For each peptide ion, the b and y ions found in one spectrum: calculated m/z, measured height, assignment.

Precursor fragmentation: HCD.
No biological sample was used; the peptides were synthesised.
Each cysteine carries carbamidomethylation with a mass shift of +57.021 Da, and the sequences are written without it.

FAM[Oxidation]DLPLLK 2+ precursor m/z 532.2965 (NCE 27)
147.113	36	y1
219.113	58	b2
260.197	13	y2
366.148	14	b3
373.281	4	y3
423.244	51	y7^2+
458.762	50	y8^2+
470.334	59	y4
481.175	11	b4
583.418	28	y5
594.259	10	b5
698.445	65	y6
804.396	7	b7
845.480	100	y7
916.517	31	y8

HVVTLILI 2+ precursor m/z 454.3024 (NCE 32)
132.102	51	y1
237.135	34	b2
245.186	50	y2
336.203	17	b3
437.251	23	b4
550.335	84	b5
663.419	100	b6

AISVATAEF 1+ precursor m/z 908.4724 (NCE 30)
185.128	59	b2
272.160	100	b3
295.129	27	y2
366.166	19	y3
371.229	53	b4
442.266	44	b5
467.214	15	y4
538.251	12	y5
543.314	21	b6
614.351	8	b7
743.393	10	b8

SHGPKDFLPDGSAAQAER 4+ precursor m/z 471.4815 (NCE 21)
175.119	11	y1
188.103	3	y3^2+
225.098	8	b2
252.132	19	y4^2+
282.120	2	b3
287.651	20	y5^2+
304.162	19	y2
323.169	7	y6^2+
366.685	2	y7^2+
375.199	92	y3
385.185	2	b7^2+
413.532	5	b12^3+
437.211	4	b13^3+
441.727	22	b8^2+
460.890	8	b14^3+
490.253	3	b9^2+
501.236	14	y10^2+
503.257	98	y4
503.576	2	b15^3+
507.267	2	b5
547.767	8	b10^2+
574.294	47	y5
576.278	29	b11^2+
619.794	68	b12^2+
645.331	13	y6
655.312	100	b13^2+
690.831	40	b14^2+
732.363	2	y7
754.860	7	b15^2+
769.363	3	b7
882.447	18	b8

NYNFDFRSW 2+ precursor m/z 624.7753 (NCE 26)
205.097	18	y1
278.114	40	b2
292.129	8	y2
392.156	10	b3
448.230	9	y3
486.222	2	y7^2+
539.225	5	b4
567.754	6	y8^2+
595.299	26	y4
710.326	33	y5
857.394	46	y6
957.421	5	b7
971.437	100	y7
1134.500	2	y8

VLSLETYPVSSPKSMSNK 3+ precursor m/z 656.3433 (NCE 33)
147.113	6	y1
213.160	44	b2
261.156	3	y2
300.192	16	b3
348.188	5	y3
396.208	2	y7^2+
479.228	4	y4
483.240	3	y9^2+
532.774	2	y10^2+
566.260	11	y5
581.300	87	y11^2+
662.832	24	y12^2+
694.355	2	y6
713.356	12	y13^2+
777.877	15	y14^2+
791.408	23	y7
834.419	4	y15^2+
877.935	13	y16^2+
878.440	27	y8
965.472	31	y9
1064.541	11	y10
1161.593	100	y11
1324.657	8	y12
1425.704	4	y13

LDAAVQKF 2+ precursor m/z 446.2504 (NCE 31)
166.086	46	y1
229.118	100	b2
294.181	75	y2
300.155	30	b3
371.193	14	b4
422.240	29	y3
521.308	25	y4
592.345	21	y5
663.382	41	y6
778.409	48	y7

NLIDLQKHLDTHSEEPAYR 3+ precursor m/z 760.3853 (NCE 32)
175.119	24	y1
228.134	100	b2
341.218	31	b3
456.245	19	b4
494.728	19	y8^2+
506.272	65	y4
545.252	33	y9^2+
569.329	4	b5
595.830	5	b10^2+
602.765	10	y10^2+
635.315	28	y5
646.354	5	b11^2+
659.307	14	y11^2+
714.883	6	b12^2+
727.837	51	y12^2+
758.399	3	b13^2+
764.357	25	y6
791.884	33	y13^2+
851.389	85	y7
855.913	13	y14^2+
887.442	6	b15^2+
912.455	36	y15^2+
969.969	83	y16^2+
988.448	20	y8
1026.511	84	y17^2+
1089.496	27	y9
1190.653	14	b10
1204.523	26	y10
1291.700	3	b11
1317.607	24	y11
1454.666	23	y12

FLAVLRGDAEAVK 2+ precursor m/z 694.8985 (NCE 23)
147.113	100	y1
246.181	43	y2
261.160	19	b2
317.218	49	y3
332.197	13	b3
431.265	6	b4
446.261	5	y4
517.298	60	y5
529.304	5	y10^2+
536.793	30	b10^2+
564.822	16	y11^2+
572.311	52	b11^2+
621.364	6	y12^2+
621.846	12	b12^2+
689.346	12	y7
700.450	8	b6
845.448	3	y8
872.499	36	b8
943.536	4	b9
958.532	4	y9
1057.600	3	y10
1072.579	28	b10
1128.637	10	y11
1143.616	54	b11
1242.684	66	b12

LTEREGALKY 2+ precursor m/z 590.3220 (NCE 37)
182.081	9	y1
215.139	4	b2
310.176	25	y2
423.260	1	y3
483.256	3	y8^2+
499.785	1	b9^2+
500.283	10	b4
629.325	4	b5
686.347	11	b6
757.384	100	b7
836.462	2	y7
870.468	82	b8
965.505	6	y8
998.563	13	b9
1066.553	8	y9

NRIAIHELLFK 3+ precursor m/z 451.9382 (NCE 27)
147.113	22	y1
228.140	2	b4^2+
271.151	2	b2
294.181	15	y2
353.211	30	b6^2+
384.235	3	b3
393.729	30	y6^2+
407.265	6	y3
417.733	82	b7^2+
450.271	2	y7^2+
455.272	22	b4
474.275	100	b8^2+
520.349	13	y4
530.817	50	b9^2+
542.332	1	y9^2+
568.357	53	b5
604.351	7	b10^2+
649.392	29	y5
705.415	3	b6
786.451	9	y6
834.458	2	b7
947.542	1	b8

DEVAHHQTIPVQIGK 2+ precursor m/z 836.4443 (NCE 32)
147.113	9	y1
204.134	43	y2
245.077	11	b2
317.218	41	y3
344.145	10	b3
415.182	4	b4
445.277	19	y4
459.707	6	b8^2+
516.249	19	b9^2+
544.345	5	y5
552.241	30	b5
560.827	11	y10^2+
564.775	10	b10^2+
614.309	13	b11^2+
629.357	21	y11^2+
641.398	100	y6
664.875	12	y12^2+
678.339	37	b12^2+
689.300	22	b6
714.410	9	y13^2+
734.881	8	b13^2+
754.482	7	y7
763.392	2	b14^2+
778.931	6	y14^2+
817.359	21	b7
855.530	11	y8
918.406	24	b8
983.588	13	y9
1031.490	85	b9
1120.647	26	y10
1227.612	20	b11
1257.706	6	y11
1355.670	15	b12
1468.754	4	b13